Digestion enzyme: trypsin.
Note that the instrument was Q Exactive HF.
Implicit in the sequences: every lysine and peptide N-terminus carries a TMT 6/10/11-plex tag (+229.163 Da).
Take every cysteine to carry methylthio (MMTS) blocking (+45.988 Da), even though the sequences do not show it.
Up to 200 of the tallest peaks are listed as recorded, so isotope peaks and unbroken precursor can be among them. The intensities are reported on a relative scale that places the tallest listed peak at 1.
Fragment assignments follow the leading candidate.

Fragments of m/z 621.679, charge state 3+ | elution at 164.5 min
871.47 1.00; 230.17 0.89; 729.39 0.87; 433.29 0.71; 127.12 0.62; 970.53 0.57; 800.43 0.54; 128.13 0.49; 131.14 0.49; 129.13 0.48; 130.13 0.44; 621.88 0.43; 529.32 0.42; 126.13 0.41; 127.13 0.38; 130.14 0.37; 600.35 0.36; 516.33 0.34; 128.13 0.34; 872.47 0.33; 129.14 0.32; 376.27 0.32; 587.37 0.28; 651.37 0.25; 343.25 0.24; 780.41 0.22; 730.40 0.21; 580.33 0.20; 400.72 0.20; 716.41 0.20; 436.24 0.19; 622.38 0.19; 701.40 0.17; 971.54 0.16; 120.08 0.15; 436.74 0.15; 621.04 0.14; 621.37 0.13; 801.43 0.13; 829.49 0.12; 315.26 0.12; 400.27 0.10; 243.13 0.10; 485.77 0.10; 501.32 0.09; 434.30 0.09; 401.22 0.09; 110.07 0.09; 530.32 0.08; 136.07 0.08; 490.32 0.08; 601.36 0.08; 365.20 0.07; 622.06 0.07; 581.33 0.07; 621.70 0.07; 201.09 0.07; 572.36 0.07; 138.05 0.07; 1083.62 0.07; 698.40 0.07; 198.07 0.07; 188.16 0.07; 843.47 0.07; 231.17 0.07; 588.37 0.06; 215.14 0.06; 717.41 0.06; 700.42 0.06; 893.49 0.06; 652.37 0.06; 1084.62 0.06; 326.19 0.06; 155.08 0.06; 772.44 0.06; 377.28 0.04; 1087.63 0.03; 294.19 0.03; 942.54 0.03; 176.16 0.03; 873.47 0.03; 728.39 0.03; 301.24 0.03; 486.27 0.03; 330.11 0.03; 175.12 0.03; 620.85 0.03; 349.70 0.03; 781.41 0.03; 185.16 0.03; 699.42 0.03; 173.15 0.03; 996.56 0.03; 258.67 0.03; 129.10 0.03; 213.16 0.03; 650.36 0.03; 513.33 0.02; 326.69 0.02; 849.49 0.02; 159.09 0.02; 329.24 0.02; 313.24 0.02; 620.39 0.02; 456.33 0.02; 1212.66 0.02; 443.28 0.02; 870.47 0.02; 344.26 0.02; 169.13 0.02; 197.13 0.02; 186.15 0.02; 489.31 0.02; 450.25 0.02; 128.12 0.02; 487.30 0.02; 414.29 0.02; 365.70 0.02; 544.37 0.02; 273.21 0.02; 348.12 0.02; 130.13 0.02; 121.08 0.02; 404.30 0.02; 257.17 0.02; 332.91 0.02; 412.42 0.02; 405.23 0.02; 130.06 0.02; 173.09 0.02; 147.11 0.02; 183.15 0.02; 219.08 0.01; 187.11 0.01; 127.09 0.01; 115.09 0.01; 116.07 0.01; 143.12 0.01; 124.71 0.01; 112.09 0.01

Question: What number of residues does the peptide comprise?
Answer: A total of 14 residues.

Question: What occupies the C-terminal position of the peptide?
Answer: K, lysine.

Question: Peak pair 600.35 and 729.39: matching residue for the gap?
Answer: Peak-to-peak difference 129.04; matches glutamate (E), residue mass 129.04.

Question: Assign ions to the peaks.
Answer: y1+ +K (376.27); y2+ +G (433.29); y3+ +M[+15.9949] (580.33); y4+ +A (651.37); y4++ (326.19); y5+ +E (780.41); y6+ +I (893.49); b1+ +I (343.25); b2+ +G (400.27); b3+ +E (529.32); b4+ +A (600.35); b5+ +E (729.39); b6+ +A (800.43); b7+ +A (871.47); b8+ +V (970.53); b9+ +I (1083.62); b10+ +E (1212.66); y3-CH4SO+ (516.33); y4-CH4SO+ (587.37); y4-CH4SO++ (294.19); y5-CH4SO+ (716.41); y6-CH4SO+ (829.49); a1+ (315.26); a3+ (501.32); a4+ (572.36); a5+ (701.40); a6+ (772.44); a7+ (843.47); a8+ (942.54); EA-CO internal (173.09); VI-CO internal (185.16); EA internal (201.09); VI internal (213.16); IE-CO internal (215.14); AM[+15.9949] internal (219.08); IE internal (243.13); EAM[+15.9949]-H2O internal (330.11); EAM[+15.9949] internal (348.12); intact tag (230.17); tag reporter (126.13); tag reporter (127.12); tag reporter (127.13); tag reporter (128.12); tag reporter (128.13); tag reporter (128.13); tag reporter (129.13); tag reporter (129.14); tag reporter (130.13); tag reporter (130.13); tag reporter (130.14); tag reporter (131.14); intact tag 13C (231.17); y4++ 13C (326.69); b1+ 13C (344.26); y1+ 13C (377.28); y2+ 13C (434.30); b3+ 13C (530.32); y3+ 13C (581.33); y4-CH4SO+ 13C (588.37); b4+ 13C (601.36); y4+ 13C (652.37); y5-CH4SO+ 13C (717.41); b5+ 13C (730.40); y5+ 13C (781.41); b6+ 13C (801.43); b7+ 13C (872.47); b7+ 13C2 (873.47); b8+ 13C (971.54); b9+ 13C (1084.62)

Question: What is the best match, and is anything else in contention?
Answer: IGEAEAAVIEAM[+15.9949]GK
Certainty: almost certain

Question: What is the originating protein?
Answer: Flotillin-2 (Flot2, Q60634, Mus musculus), residues 322 to 335; it is shared, with other genes numbering 1.

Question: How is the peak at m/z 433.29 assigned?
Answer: m/z 433.29 corresponds to y2+, i.e. the last 2 residues (GK), charge 1+.